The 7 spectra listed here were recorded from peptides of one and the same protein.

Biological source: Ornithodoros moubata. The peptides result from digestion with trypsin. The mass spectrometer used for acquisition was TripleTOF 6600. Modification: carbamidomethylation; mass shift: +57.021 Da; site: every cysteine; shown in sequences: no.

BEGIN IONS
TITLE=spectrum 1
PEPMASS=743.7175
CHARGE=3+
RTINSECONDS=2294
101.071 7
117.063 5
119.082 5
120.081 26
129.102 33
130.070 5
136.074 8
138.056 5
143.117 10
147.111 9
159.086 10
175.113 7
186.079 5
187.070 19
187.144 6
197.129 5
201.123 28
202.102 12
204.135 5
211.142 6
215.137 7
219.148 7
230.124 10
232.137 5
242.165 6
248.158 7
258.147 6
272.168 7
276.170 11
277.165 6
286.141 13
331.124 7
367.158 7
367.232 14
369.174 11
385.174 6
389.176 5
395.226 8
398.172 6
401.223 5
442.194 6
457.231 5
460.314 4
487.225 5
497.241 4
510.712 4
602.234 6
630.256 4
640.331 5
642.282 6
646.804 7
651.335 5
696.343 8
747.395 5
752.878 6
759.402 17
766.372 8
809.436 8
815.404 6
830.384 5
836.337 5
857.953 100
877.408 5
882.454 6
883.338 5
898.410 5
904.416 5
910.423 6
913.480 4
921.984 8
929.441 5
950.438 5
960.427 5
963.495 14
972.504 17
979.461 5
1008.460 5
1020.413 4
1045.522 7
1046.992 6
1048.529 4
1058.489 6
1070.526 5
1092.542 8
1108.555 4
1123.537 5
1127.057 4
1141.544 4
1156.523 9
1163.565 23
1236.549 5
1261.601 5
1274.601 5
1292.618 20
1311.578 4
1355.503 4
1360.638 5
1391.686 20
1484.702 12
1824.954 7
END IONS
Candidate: DAVTQPLLVEAEGFPKEETR
Probability: 0.99
Annotated peaks:
- 101.071: Q immonium
- 120.081: F immonium
- 187.070: b2
- 201.123: int VT
- 258.147: a3
- 276.170: y2
- 286.141: b3
- 369.174: b4-H2O
- 497.241: b5-H2O
- 646.804: y11(2+)
- 696.343: y12(2+)
- 752.878: y13(2+)
- 759.402: y6
- 809.436: y14(2+)
- 857.953: y15(2+)
- 913.480: y16-NH3(2+)
- 921.984: y16(2+)
- 963.495: y8
- 972.504: y17(2+)
- 1092.542: y9
- 1163.565: y10
- 1274.601: y11-H2O
- 1292.618: y11
- 1391.686: y12
- 1824.954: b17

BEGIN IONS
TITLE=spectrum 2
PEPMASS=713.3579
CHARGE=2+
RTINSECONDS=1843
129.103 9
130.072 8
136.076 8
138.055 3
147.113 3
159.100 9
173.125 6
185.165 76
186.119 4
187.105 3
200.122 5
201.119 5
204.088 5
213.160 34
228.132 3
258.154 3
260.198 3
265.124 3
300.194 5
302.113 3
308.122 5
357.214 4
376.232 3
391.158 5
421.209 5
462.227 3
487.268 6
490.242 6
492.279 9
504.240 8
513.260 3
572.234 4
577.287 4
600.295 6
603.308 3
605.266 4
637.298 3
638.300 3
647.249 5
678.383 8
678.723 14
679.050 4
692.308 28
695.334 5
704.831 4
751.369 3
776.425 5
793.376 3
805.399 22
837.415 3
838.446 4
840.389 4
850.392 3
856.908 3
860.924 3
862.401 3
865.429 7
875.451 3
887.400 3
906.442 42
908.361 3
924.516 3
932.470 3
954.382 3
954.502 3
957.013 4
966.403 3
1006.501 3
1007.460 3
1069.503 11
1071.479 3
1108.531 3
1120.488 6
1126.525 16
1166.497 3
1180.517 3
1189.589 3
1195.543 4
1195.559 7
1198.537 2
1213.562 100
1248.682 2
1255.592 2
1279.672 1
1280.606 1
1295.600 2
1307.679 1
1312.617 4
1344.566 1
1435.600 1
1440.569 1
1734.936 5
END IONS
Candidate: LVSGYTISDDDIK
Probability: 0.99
Annotated peaks:
- 129.103: y1-H2O
- 136.076: Y immonium
- 147.113: y1
- 185.165: a2
- 213.160: b2
- 260.198: y2
- 300.194: b3
- 308.122: int SGY
- 357.214: b4
- 603.308: b6-H2O
- 692.308: y6
- 805.399: y7
- 906.442: y8
- 1069.503: y9
- 1108.531: y10-H2O
- 1126.525: y10
- 1195.543: y11-H2O
- 1213.562: y11
- 1295.600: y12-NH3
- 1312.617: y12

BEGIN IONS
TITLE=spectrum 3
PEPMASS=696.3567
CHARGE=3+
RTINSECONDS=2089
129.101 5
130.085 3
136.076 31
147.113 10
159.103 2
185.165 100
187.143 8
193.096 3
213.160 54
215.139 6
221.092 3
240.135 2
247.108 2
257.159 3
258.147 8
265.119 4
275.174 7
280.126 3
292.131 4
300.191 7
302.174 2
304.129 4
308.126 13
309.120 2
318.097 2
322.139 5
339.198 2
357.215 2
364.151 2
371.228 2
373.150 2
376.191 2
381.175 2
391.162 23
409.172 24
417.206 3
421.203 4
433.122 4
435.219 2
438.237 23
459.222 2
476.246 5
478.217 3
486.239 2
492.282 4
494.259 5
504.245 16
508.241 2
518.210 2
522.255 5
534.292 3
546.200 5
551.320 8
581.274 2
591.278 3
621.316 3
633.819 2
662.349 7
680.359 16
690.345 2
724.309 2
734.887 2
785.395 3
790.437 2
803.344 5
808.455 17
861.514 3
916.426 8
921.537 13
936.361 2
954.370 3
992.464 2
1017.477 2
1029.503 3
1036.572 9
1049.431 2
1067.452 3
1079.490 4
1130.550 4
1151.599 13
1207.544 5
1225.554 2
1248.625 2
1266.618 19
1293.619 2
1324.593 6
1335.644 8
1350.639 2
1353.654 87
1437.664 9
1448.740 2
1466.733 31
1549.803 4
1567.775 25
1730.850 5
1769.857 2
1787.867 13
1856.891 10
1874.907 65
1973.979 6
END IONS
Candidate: LVSGYTISDDDIKEIYQK
Probability: 0.99
Annotated peaks:
- 129.101: y1-H2O
- 130.085: y1-NH3
- 136.076: Y immonium
- 147.113: y1
- 185.165: a2
- 187.143: int TI-CO
- 193.096: int GY-CO
- 213.160: b2
- 215.139: int TI
- 221.092: int GY
- 247.108: int YT-H2O
- 257.159: y2-H2O
- 258.147: y2-NH3
- 265.119: int YT
- 275.174: y2
- 292.131: int YQ
- 300.191: b3
- 302.174: int TIS
- 304.129: int GYT-H2O
- 308.126: int SGY
- 322.139: int GYT
- 339.198: b4-H2O
- 357.215: b4
- 371.228: int IKE
- 409.172: int SGYT
- 421.203: y3-NH3
- 433.122: int SDDD
- 438.237: y3
- 534.292: y4-NH3
- 551.320: y4
- 621.316: b6
- 633.819: y10(2+)
- 662.349: y5-H2O
- 680.359: y5
- 690.345: parent-H2O(3+)
- 790.437: y6-H2O
- 808.455: y6
- 921.537: y7
- 1036.572: y8
- 1151.599: y9
- 1248.625: y10-H2O
- 1266.618: y10
- 1335.644: y11-H2O
- 1353.654: y11
- 1448.740: y12-H2O
- 1466.733: y12
- 1549.803: y13-H2O
- 1567.775: y13
- 1730.850: y14
- 1769.857: y15-H2O
- 1787.867: y15
- 1856.891: y16-H2O
- 1874.907: y16
- 1973.979: y17

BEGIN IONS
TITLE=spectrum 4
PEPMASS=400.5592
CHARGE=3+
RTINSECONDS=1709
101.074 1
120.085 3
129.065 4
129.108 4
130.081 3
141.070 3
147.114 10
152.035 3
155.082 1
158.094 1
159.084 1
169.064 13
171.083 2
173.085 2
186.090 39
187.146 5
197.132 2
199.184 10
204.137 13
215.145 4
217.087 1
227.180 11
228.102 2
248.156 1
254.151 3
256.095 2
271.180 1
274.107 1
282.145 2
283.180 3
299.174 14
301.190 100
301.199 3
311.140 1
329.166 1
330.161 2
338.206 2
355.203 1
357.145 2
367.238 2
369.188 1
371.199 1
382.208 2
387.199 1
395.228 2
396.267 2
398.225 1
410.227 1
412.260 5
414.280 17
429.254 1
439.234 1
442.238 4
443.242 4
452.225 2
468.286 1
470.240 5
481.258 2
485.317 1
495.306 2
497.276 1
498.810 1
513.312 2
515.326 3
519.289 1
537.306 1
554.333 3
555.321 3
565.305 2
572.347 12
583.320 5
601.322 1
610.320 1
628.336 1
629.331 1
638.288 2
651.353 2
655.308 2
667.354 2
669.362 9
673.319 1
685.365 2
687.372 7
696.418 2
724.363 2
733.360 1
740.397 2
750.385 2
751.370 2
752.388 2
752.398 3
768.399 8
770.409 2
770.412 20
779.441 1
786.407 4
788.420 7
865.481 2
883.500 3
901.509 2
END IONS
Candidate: GQILTDGTIPGK
Probability: 0.99
Annotated peaks:
- 101.074: Q immonium
- 147.114: y1
- 155.082: int PG
- 158.094: a2
- 169.064: b2-NH3
- 186.090: b2
- 199.184: int IL-CO
- 204.137: y2
- 227.180: int IL
- 256.095: int TDG-H2O
- 271.180: a3
- 274.107: int TDG
- 282.145: b3-NH3
- 283.180: y3-H2O
- 299.174: b3
- 301.190: y3
- 395.228: b4-NH3
- 396.267: y4-H2O
- 412.260: b4
- 414.280: y4
- 485.317: a5
- 495.306: b5-H2O
- 513.312: b5
- 515.326: y5
- 554.333: y6-H2O
- 555.321: y6-NH3
- 572.347: y6
- 610.320: b6-H2O
- 628.336: b6
- 667.354: b7-H2O
- 669.362: y7-H2O
- 685.365: b7
- 687.372: y7
- 768.399: b8-H2O
- 770.409: y8-H2O
- 786.407: b8
- 788.420: y8
- 883.500: y9-H2O
- 901.509: y9

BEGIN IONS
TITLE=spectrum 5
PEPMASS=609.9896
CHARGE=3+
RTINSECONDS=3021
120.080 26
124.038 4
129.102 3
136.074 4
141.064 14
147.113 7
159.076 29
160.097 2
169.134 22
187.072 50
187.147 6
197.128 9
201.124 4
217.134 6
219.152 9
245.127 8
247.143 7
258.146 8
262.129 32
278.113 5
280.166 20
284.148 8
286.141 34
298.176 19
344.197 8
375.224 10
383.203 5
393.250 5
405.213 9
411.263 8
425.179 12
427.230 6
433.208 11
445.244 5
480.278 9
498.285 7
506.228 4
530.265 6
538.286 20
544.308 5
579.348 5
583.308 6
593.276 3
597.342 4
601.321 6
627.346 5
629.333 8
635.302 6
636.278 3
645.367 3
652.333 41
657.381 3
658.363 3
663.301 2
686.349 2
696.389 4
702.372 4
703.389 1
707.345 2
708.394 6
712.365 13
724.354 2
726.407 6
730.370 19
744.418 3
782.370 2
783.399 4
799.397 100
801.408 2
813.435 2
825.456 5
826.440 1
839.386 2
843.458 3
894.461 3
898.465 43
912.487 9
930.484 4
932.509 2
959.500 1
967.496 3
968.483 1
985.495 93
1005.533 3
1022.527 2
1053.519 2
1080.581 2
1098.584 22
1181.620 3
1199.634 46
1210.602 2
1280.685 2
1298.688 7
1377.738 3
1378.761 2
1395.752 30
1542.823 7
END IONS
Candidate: GEVFPVTLSVFNYLDK
Probability: 0.99
Annotated peaks:
- 120.080: F immonium
- 129.102: y1-H2O
- 136.074: Y immonium
- 147.113: y1
- 159.076: a2
- 169.134: int PV-CO
- 187.072: b2
- 197.128: int PV
- 201.124: int VT
- 217.134: int FP-CO
- 245.127: int FP
- 247.143: int VF
- 258.146: a3
- 278.113: int NY
- 280.166: int PVT-H2O
- 286.141: b3
- 298.176: int PVT
- 344.197: int VFP
- 375.224: y3
- 405.213: a4
- 411.263: int PVTL
- 425.179: int FNY
- 433.208: b4
- 445.244: int FPVT
- 506.228: int NYLD
- 530.265: b5
- 538.286: y4
- 629.333: b6
- 635.302: y5-NH3
- 652.333: y5
- 712.365: b7-H2O
- 730.370: b7
- 782.370: y6-NH3
- 799.397: y6
- 825.456: b8-H2O
- 843.458: b8
- 898.465: y7
- 912.487: b9-H2O
- 930.484: b9
- 967.496: y8-H2O
- 968.483: y8-NH3
- 985.495: y8
- 1080.581: y9-H2O
- 1098.584: y9
- 1181.620: y10-H2O
- 1199.634: y10
- 1280.685: y11-H2O
- 1298.688: y11
- 1377.738: y12-H2O
- 1395.752: y12
- 1542.823: y13

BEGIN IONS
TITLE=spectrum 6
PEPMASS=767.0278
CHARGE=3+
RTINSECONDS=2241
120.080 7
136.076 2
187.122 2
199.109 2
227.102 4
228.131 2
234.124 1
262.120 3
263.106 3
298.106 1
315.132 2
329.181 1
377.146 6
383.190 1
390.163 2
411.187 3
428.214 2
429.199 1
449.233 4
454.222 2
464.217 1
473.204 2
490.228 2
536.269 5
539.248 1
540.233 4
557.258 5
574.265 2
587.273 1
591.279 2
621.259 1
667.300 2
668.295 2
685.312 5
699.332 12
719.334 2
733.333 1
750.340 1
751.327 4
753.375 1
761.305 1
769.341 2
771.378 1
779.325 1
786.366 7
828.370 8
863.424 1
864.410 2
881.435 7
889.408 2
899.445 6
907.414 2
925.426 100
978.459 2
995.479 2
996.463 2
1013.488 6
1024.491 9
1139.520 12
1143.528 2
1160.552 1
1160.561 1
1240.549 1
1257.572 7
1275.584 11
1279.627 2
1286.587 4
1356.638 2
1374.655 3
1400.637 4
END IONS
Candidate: QGELEQTLNFDVPEYSGSSAK
Probability: 0.99
Annotated peaks:
- 120.080: F immonium
- 136.076: Y immonium
- 199.109: int PE-CO
- 227.102: int PE
- 234.124: int NF-CO
- 262.120: int NF
- 298.106: b3-NH3
- 315.132: b3
- 329.181: int TLN
- 377.146: int NFD
- 390.163: int PEY
- 411.187: b4-NH3
- 428.214: b4
- 429.199: int GELE
- 449.233: y5
- 490.228: int LNFD
- 536.269: y6
- 539.248: b5-H2O
- 540.233: b5-NH3
- 557.258: b5
- 667.300: b6-H2O
- 668.295: b6-NH3
- 685.312: b6
- 699.332: y7
- 769.341: b7-NH3
- 786.366: b7
- 828.370: y8
- 881.435: b8-H2O
- 899.445: b8
- 907.414: y9-H2O
- 925.426: y9
- 995.479: b9-H2O
- 996.463: b9-NH3
- 1013.488: b9
- 1024.491: y10
- 1139.520: y11
- 1143.528: b10-NH3
- 1160.561: b10
- 1257.572: b11-H2O
- 1275.584: b11
- 1286.587: y12
- 1356.638: b12-H2O
- 1374.655: b12
- 1400.637: y13

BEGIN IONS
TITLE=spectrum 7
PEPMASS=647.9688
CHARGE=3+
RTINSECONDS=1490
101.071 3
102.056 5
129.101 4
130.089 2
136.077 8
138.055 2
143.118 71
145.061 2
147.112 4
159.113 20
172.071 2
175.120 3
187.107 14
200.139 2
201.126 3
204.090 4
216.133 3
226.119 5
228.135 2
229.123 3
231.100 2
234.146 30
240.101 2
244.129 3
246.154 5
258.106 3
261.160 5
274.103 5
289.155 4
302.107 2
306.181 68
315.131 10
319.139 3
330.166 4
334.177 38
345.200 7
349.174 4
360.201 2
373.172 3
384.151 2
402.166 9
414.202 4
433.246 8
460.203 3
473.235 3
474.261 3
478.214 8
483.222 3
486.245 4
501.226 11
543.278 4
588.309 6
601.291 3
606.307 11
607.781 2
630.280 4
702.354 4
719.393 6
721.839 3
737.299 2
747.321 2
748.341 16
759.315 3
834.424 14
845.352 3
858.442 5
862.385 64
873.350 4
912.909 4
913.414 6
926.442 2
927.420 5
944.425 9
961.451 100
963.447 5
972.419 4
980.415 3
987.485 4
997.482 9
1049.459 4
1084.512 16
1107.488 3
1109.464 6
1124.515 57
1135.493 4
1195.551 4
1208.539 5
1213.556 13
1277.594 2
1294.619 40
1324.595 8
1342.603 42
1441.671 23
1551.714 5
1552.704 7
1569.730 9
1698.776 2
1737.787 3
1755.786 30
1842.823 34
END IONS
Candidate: VSGEQVEESYDLKEDSK
Probability: 0.99
Annotated peaks:
- 101.071: Q immonium
- 102.056: E immonium
- 129.101: y1-H2O
- 136.077: Y immonium
- 147.112: y1
- 159.113: a2
- 187.107: b2
- 216.133: a3
- 226.119: b3-H2O
- 231.100: y4-NH3(2+)
- 234.146: y2
- 244.129: b3
- 274.103: int SGE
- 315.131: int GEQ
- 349.174: y3
- 360.201: y6(2+)
- 373.172: b4
- 414.202: int GEQV
- 460.203: y4-H2O
- 473.235: a5
- 478.214: y4
- 483.222: b5-H2O
- 501.226: b5
- 606.307: y5
- 719.393: y6
- 834.424: y7
- 912.909: y16-H2O(2+)
- 913.414: y16-NH3(2+)
- 997.482: y8
- 1084.512: y9
- 1195.551: y10-H2O
- 1213.556: y10
- 1324.595: y11-H2O
- 1342.603: y11
- 1441.671: y12
- 1551.714: y13-H2O
- 1552.704: y13-NH3
- 1569.730: y13
- 1698.776: y14
- 1737.787: y15-H2O
- 1755.786: y15
- 1842.823: y16

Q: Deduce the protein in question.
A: TEP1-F (Q8IT76).

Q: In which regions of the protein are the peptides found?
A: QGELEQTLNFDVPEYSGSSAK (78-98), GQILTDGTIPGK (504-515), GEVFPVTLSVFNYLDK (864-879), DAVTQPLLVEAEGFPKEETR (951-970), VSGEQVEESYDLKEDSK (1307-1323), LVSGYTISDDDIK (1405-1417), LVSGYTISDDDIKEIYQK (1405-1422).

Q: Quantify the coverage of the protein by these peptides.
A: Covered residues: 104/1494 (7%).